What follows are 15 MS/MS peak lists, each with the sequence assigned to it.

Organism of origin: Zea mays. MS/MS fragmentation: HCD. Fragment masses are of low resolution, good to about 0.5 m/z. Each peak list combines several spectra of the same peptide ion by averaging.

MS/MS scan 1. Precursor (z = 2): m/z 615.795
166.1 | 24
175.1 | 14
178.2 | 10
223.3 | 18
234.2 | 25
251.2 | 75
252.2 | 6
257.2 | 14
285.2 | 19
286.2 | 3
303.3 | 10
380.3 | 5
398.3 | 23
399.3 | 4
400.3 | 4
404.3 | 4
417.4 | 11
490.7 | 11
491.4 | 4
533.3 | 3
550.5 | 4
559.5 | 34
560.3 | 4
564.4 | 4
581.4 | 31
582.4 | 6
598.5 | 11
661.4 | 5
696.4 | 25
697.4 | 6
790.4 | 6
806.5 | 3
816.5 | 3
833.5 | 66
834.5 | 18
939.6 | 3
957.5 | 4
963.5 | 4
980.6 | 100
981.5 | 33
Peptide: LHFHDC[Carbamidomethyl]FVR
Chance of being right: 0.99
Alternative assignments: none in contention
Modifications: carbamidomethylation on C6
Molecular formula: C56H79N17O13S
Theoretical neutral mass: 1229.5764 Da
Cleavages seen: 7 of 8
Stretches of unproven order: C6-F7
Fragment assignments:
* 980.6 = y7
* 251.2 = b2
* 833.5 = y6
* 559.5 = y8(2+)
* 981.5 = y7 13C
* 581.4 = y4
* 234.2 = b2-17
* 696.4 = y5
* 398.3 = b3
* 223.3 = a2
* 834.5 = y6 13C
* 257.2 = y2-17
* 175.1 = y1
* 417.4 = y6(2+)
* 490.7 = y7(2+)
* 582.4 = y4 13C
* 697.4 = y5 13C
* 380.3 = b3-18
* 957.5 = b7
* 963.5 = y7-17
* 564.4 = y4-17
* 404.3 = y3-17
* 399.3 = b3 13C
* 550.5 = y8-18(2+)
* 816.5 = y6-17
* 939.6 = b7-18

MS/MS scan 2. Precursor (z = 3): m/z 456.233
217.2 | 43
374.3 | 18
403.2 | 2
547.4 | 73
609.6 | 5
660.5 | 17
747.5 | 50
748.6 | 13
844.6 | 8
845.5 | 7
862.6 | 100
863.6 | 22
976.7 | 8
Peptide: MEMIDSLFKPR
Chance of being right: 0.90
Alternative assignments: none in contention
Modifications: none
Molecular formula: C60H99N15O17S2
Theoretical neutral mass: 1365.6785 Da
Cleavages seen: 4 of 10
Stretches of unproven order: M1-I4, F8-R11
Fragment assignments:
* 862.6 = y7
* 547.4 = y4
* 747.5 = y6
* 863.6 = y7 13C
* 374.3 = y6(2+)
* 660.5 = y5
* 748.6 = y6 13C
* 844.6 = y7-18
* 609.6 = y10-18(2+)

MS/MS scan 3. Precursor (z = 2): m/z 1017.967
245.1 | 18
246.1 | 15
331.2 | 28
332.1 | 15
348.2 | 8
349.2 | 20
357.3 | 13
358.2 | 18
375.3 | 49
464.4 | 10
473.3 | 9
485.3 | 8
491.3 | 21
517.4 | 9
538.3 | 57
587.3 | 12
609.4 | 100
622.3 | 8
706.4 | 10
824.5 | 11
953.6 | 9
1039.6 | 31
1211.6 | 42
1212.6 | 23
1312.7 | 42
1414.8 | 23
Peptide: NFSC[Carbamidomethyl]LTTGDSIMVAYNNK
Chance of being right: 0.90
Alternative assignments: none in contention
Modifications: carbamidomethylation on C4
Molecular formula: C86H135N23O30S2
Theoretical neutral mass: 2033.9187 Da
Cleavages seen: 8 of 17
Stretches of unproven order: N1-S3, C4-L5, G8-D9, S10-V13, N16-K18
Fragment assignments:
* 609.4 = y5
* 538.3 = y4
* 375.3 = y3
* 1312.7 = y12
* 1211.6 = y11
* 1039.6 = y9
* 331.2 = b3-18
* 1212.6 = y11 13C
* 491.3 = b4-18
* 349.2 = b3
* 358.2 = y3-17
* 245.1 = b2-17
* 357.3 = y3-18
* 824.5 = b7
* 706.4 = b6-17
* 622.3 = b5

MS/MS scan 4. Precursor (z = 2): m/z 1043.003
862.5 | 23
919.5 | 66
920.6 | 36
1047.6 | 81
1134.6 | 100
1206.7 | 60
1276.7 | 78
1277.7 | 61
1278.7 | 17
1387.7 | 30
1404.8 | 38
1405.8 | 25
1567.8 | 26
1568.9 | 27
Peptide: MVVSTYQAASGAGAAAMEELK
Chance of being right: 0.90
Alternative assignments: none in contention
Modifications: none
Molecular formula: C88H145N23O31S2
Theoretical neutral mass: 2083.9918 Da
Cleavages seen: 5 of 20
Stretches of unproven order: M1-Y6, G11-A12, G13-K21
Fragment assignments:
* 1134.6 = y12
* 1047.6 = y11
* 1276.7 = y14
* 919.5 = y9
* 1277.7 = y14 13C
* 1206.7 = b13-17
* 1404.8 = y15
* 920.6 = y9 13C
* 1387.7 = y15-17
* 1567.8 = y16 or b17
* 1405.8 = y15 13C
* 862.5 = y8 or b8-18

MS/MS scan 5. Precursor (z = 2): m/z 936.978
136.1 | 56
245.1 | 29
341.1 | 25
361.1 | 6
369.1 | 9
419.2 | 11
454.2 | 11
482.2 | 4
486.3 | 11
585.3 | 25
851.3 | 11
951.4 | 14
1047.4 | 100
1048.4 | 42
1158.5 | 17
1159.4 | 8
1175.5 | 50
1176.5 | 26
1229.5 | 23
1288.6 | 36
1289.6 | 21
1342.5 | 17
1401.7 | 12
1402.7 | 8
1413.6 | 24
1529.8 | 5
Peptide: MIVQLIQPVAC[Carbamidomethyl]EQGMR
Chance of being right: 0.90
Alternative assignments: none in contention
Modifications: carbamidomethylation on C11
Molecular formula: C79H137N23O23S3
Theoretical neutral mass: 1871.9420 Da
Cleavages seen: 7 of 15
Stretches of unproven order: M1-I2, P8-V9, A10-R16
Fragment assignments:
* 1047.4 = y9
* 1175.5 = y10
* 1048.4 = y9 13C
* 1288.6 = y11
* 245.1 = b2
* 1176.5 = y10 13C
* 585.3 = b5
* 1289.6 = y11 13C
* 1158.5 = y10-17
* 1401.7 = y12
* 454.2 = b4-18
* 851.3 = y7
* 1402.7 = y12 13C
* 1159.4 = y10-17 13C
* 1529.8 = y13

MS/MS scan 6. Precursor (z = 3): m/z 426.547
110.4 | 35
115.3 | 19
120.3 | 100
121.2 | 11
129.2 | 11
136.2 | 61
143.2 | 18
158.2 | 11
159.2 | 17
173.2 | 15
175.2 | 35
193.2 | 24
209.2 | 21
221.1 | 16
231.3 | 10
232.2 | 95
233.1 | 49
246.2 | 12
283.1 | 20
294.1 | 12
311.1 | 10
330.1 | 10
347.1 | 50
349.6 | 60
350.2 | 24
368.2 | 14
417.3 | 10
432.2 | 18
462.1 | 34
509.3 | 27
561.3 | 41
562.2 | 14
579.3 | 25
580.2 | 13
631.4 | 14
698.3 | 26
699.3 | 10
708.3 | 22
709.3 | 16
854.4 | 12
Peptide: LFYGVHVDN[Deamidated]GR
Chance of being right: 0.99
Alternative assignments: none in contention
Modifications: deamidation on N9
Molecular formula: C58H84N16O17
Theoretical neutral mass: 1276.6200 Da
Cleavages seen: 8 of 10
Stretches of unproven order: L1-F2, G4-V5
Fragment assignments:
* 232.2 = y2
* 136.2 = Imm-Y
* 349.6 = y6(2+)
* 347.1 = y3
* 561.3 = y5
* 175.2 = y1
* 462.1 = y4
* 509.3 = y9(2+)
* 698.3 = y6
* 562.2 = y5 13C
* 854.4 = y8
* 330.1 = y3-17
* 699.3 = y6 13C

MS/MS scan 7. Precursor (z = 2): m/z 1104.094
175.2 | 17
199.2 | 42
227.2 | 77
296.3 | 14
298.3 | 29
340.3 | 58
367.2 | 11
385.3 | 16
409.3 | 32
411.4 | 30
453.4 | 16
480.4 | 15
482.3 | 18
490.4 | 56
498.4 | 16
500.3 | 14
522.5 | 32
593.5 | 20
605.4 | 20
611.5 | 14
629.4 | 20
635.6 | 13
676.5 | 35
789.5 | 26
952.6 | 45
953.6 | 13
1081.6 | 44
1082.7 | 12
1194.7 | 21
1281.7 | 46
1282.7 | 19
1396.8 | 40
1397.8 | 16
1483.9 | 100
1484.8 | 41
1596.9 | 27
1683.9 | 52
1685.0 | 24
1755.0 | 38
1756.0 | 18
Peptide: LILLASLSDSLEYLADSVER
Chance of being right: 0.99
Alternative assignments: none in contention
Modifications: none
Molecular formula: C98H163N23O34
Theoretical neutral mass: 2206.1733 Da
Cleavages seen: 16 of 19
Stretches of unproven order: S17-E19
Fragment assignments:
* 1483.9 = y13
* 227.2 = b2
* 340.3 = b3
* 490.4 = y4
* 1683.9 = y15
* 1281.7 = y11
* 952.6 = y8
* 1081.6 = y9
* 199.2 = a2
* 1484.8 = y13 13C
* 1396.8 = y12
* 1755.0 = y16
* 676.5 = y6
* 1596.9 = y14
* 789.5 = y7
* 1685.0 = y15 13C
* 1194.7 = y10
* 605.4 = y5
* 593.5 = b6-18
* 1282.7 = y11 13C
* 1756.0 = y16 13C
* 175.2 = y1
* 453.4 = b4
* 1397.8 = y12 13C
* 385.3 = y3-18
* 611.5 = b6
* 953.6 = y8 13C
* 1082.7 = y9 13C

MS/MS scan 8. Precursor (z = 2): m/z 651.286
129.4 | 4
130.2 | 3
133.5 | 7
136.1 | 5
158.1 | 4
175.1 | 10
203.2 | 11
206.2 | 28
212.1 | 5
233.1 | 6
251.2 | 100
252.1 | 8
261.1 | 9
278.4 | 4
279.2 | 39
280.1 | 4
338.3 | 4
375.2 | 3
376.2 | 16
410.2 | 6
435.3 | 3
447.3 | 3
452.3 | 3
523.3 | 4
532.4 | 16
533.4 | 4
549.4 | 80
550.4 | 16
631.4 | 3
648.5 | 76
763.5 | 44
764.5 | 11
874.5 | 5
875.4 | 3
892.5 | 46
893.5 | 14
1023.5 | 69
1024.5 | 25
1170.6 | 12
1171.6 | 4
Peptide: MFMEDVPNYR
Chance of being right: 0.99
Alternative assignments: none in contention
Modifications: none
Molecular formula: C57H84N14O17S2
Theoretical neutral mass: 1300.5580 Da
Cleavages seen: 9 of 9
Stretches of unproven order: none
Fragment assignments:
* 251.2 = a2
* 549.4 = y4
* 648.5 = y5
* 1023.5 = y8
* 892.5 = y7
* 763.5 = y6
* 279.2 = b2
* 1024.5 = y8 13C
* 550.4 = y4 13C
* 532.4 = y4-17
* 893.5 = y7 13C
* 1170.6 = y9
* 764.5 = y6 13C
* 175.1 = y1
* 261.1 = b2-18
* 410.2 = b3
* 874.5 = y7-18
* 136.1 = Imm-Y
* 158.1 = y1-17
* 1171.6 = y9 13C
* 533.4 = y4-17 13C
* 338.3 = y2
* 631.4 = y5-17
* 435.3 = y3-17
* 452.3 = y3

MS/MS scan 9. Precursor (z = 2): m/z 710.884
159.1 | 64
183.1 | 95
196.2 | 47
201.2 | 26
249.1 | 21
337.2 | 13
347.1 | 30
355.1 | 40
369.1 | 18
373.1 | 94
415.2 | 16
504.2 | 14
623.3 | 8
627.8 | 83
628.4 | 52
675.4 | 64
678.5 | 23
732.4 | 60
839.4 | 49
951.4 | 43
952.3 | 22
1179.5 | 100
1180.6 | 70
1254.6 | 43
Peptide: QLMPIYTQVATR
Chance of being right: 0.90
Alternative assignments: none in contention
Modifications: none
Molecular formula: C63H105N17O18S
Theoretical neutral mass: 1419.7544 Da
Cleavages seen: 5 of 11
Stretches of unproven order: Q1-L2, I5-Y6, T7-V9, A10-R12
Fragment assignments:
* 1179.5 = y10
* 373.1 = b3
* 1180.6 = y10 13C
* 675.4 = y6
* 951.4 = y8
* 355.1 = b3-18
* 347.1 = y3
* 952.3 = y8 13C

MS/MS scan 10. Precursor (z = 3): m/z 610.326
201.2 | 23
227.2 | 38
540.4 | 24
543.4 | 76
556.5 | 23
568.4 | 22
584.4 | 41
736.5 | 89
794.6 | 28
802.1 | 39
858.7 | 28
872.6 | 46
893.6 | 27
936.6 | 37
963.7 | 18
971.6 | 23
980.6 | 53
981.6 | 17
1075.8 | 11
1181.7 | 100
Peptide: LLGYHPIVSLEDGIM[Oxidation]R
Chance of being right: 0.90
Alternative assignments: none in contention
Modifications: oxidation on M15
Molecular formula: C82H133N21O24S
Theoretical neutral mass: 1827.9553 Da
Cleavages seen: 7 of 15
Stretches of unproven order: G3-H5, P6-I7, E11-R16
Fragment assignments:
* 736.5 = y6
* 980.6 = b9
* 584.4 = b5
* 802.1 = y14(2+)
* 227.2 = b2
* 936.6 = y8
* 858.7 = y15(2+)
* 794.6 = b7
* 893.6 = b8
* 556.5 = a5
* 981.6 = b9 13C
* 1075.8 = b10-18

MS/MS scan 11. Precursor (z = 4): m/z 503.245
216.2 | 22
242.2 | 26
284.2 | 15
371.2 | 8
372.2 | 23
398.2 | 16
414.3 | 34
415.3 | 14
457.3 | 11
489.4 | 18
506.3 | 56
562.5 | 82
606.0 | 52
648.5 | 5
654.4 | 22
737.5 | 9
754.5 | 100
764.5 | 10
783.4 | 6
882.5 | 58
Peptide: LWNAADESGALQTFHGHR
Chance of being right: 0.90
Alternative assignments: none in contention
Modifications: none
Molecular formula: C88H128N28O27
Theoretical neutral mass: 2008.9504 Da
Cleavages seen: 6 of 17
Stretches of unproven order: L1-N3, A4-E7, G9-L11, T13-F14, H15-R18
Fragment assignments:
* 754.5 = y6
* 562.5 = y10(2+)
* 882.5 = y7
* 506.3 = y4
* 606.0 = y11(2+)
* 414.3 = b3
* 654.4 = b6-17
* 489.4 = y4-17
* 457.3 = a4
* 737.5 = y6-17
* 783.4 = b7-17

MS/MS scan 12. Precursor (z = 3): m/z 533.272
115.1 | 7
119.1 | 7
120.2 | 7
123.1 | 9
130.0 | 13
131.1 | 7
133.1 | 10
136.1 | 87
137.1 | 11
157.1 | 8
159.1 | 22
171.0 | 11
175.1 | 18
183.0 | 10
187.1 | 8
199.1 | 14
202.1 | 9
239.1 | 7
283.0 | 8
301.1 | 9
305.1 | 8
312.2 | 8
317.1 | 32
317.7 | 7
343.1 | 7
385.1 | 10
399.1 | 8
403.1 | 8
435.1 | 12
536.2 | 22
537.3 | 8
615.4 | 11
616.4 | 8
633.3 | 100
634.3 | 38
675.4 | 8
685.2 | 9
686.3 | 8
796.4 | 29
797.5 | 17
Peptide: NSVDTWVYPTLFR
Chance of being right: 0.99
Alternative assignments: none in contention
Modifications: none
Molecular formula: C75H108N18O21
Theoretical neutral mass: 1596.7936 Da
Cleavages seen: 7 of 12
Stretches of unproven order: N1-S2, D4-V7, L11-F12
Fragment assignments:
* 633.3 = y5
* 136.1 = Imm-Y
* 634.3 = y5 13C
* 317.1 = y5(2+)
* 796.4 = y6
* 159.1 = Imm-W
* 536.2 = y4
* 175.1 = y1
* 797.5 = y6 13C
* 435.1 = y3
* 615.4 = y5-18
* 685.2 = b6-18
* 301.1 = b3
* 202.1 = b2
* 157.1 = y1-18
* 305.1 = y2-17
* 399.1 = b4-17
* 537.3 = y4 13C
* 343.1 = b6-18(2+)

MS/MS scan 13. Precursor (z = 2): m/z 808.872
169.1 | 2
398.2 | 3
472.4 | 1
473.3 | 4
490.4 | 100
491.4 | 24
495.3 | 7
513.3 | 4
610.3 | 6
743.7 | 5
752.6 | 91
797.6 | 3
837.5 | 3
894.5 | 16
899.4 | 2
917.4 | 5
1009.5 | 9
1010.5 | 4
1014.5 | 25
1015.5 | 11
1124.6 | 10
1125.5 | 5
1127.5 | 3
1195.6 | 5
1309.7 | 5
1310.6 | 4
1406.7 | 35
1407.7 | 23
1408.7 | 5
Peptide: LPPNADDGTMDPAFR
Chance of being right: 0.99
Alternative assignments: none in contention
Modifications: none
Molecular formula: C69H105N19O24S
Theoretical neutral mass: 1615.7301 Da
Cleavages seen: 9 of 14
Stretches of unproven order: T9-D11, P12-R15
Fragment assignments:
* 490.4 = y4
* 752.6 = y14(2+)
* 1406.7 = y13
* 491.4 = y4 13C
* 1407.7 = y13 13C
* 894.5 = y8
* 1124.6 = y10
* 1009.5 = y9
* 1195.6 = y11
* 1309.7 = y12
* 1125.5 = y10 13C
* 1010.5 = y9 13C
* 1310.6 = y12 13C
* 473.3 = y4-17
* 1127.5 = b11
* 837.5 = y7
* 472.4 = y4-18

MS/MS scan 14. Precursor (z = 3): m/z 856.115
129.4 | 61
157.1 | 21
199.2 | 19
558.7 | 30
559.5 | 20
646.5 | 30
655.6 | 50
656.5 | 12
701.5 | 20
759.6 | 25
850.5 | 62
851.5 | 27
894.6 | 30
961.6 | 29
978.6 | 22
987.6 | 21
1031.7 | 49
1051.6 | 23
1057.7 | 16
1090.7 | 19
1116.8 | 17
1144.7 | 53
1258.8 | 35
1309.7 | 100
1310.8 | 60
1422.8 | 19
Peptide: LSDAGLTHVHLLPSFQFGGVDDIK
Chance of being right: 0.90
Alternative assignments: none in contention
Modifications: none
Molecular formula: C117H180N30O35
Theoretical neutral mass: 2565.3227 Da
Cleavages seen: 8 of 23
Stretches of unproven order: L1-A4, G5-V9, P13-F15, F17-G18, G19-K24
Fragment assignments:
* 1309.7 = y12
* 850.5 = y8
* 1310.8 = y12 13C
* 1144.7 = b11
* 655.6 = y12(2+)
* 1031.7 = b10
* 558.7 = y15(3+)
* 646.5 = y6
* 894.6 = b9
* 851.5 = y8 13C
* 759.6 = y14-18(2+)
* 978.6 = y9
* 1090.7 = y20(2+)
* 1422.8 = y13
* 1116.8 = a11

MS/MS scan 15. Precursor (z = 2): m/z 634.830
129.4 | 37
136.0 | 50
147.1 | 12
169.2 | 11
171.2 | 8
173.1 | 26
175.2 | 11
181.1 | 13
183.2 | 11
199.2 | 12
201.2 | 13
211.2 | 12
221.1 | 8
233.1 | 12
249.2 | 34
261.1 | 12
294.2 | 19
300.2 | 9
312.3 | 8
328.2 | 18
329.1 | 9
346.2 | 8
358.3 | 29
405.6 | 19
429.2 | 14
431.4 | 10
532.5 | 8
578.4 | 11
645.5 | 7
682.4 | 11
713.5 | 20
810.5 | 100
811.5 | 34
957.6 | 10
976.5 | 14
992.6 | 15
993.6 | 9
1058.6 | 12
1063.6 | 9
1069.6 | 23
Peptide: LPTFPPEEPGGK
Chance of being right: 0.99
Alternative assignments: none in contention
Modifications: none
Molecular formula: C59H89N13O18
Theoretical neutral mass: 1267.6449 Da
Cleavages seen: 8 of 11
Stretches of unproven order: P6-E8
Fragment assignments:
* 810.5 = y8
* 129.4 = y1-18
* 811.5 = y8 13C
* 358.3 = y4
* 713.5 = y7
* 294.2 = b3-18
* 211.2 = b2
* 261.1 = y3
* 147.1 = y1
* 1058.6 = y10
* 183.2 = a2
* 578.4 = y11(2+)
* 957.6 = y9
* 431.4 = a4
* 312.3 = b3